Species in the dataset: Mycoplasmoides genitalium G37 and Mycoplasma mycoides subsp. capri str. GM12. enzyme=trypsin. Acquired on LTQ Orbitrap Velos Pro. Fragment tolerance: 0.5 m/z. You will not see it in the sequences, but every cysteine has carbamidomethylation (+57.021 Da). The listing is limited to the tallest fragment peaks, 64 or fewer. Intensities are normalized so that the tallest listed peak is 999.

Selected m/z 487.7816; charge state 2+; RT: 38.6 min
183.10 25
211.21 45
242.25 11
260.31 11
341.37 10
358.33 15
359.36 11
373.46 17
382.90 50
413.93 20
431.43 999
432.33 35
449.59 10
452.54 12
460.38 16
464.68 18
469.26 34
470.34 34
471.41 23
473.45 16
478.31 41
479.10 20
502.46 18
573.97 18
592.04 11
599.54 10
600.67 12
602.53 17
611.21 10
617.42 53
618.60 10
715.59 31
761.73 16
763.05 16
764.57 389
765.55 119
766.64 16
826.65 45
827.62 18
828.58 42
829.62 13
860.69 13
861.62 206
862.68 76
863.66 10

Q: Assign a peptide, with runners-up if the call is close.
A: LPFDEIIK 99%

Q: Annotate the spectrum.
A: {"b(2)": 211.21, "y(6)++": 382.90, "y(7)++": 431.43, "y(5)": 617.42, "y(5) isotope": 618.60, "b(6)": 715.59, "y(6)": 764.57, "y(6) isotope": 765.55, "b(7)": 828.58, "b(7) isotope": 829.62, "y(7)": 861.62, "y(7) isotope": 862.68}

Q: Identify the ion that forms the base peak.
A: The signal at m/z 431.43 corresponds to y(7)++, namely the last 7 residues (PFDEIIK), charge 2+.

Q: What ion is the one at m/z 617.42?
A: At m/z 617.42 the ion is y(5), which denotes the last 5 residues (DEIIK), charge 1+.

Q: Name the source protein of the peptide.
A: Uncharacterized protein (TS59_0411, A0AAE2EHX7, Mycoplasma mycoides), residues 8 to 15.